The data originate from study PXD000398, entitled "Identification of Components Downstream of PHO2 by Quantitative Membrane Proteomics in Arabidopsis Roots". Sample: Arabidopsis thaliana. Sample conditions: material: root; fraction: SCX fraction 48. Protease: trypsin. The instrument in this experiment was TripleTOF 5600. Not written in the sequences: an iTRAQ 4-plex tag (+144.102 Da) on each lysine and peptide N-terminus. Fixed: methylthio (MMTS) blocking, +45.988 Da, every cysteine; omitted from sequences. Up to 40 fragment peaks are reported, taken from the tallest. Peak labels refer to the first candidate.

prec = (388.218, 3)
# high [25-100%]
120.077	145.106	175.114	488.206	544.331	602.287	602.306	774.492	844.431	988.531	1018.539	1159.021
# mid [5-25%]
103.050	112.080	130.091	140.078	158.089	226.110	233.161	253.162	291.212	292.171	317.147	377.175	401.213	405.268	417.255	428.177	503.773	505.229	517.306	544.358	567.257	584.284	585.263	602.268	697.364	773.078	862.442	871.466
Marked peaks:
377.18 y3
405.27 b2
428.18 int. PQSD
488.21 y4-NH3
505.23 y4
544.33 b3-NH3
584.28 y5-H2O
585.26 y5-NH3
602.29 y5
871.47 y7
988.53 b7
Candidates:
* FIRPQSDR 99%
Modified residues: only the fixed ones
Elemental formula: C48[13C]3H83N16[15N]O14
Calculated mass: 1161.6376 Da
Share of listed intensity explained: 24%
Cleavages seen: 6 of 7
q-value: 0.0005
Order not fixed by the main ion series: S6-D7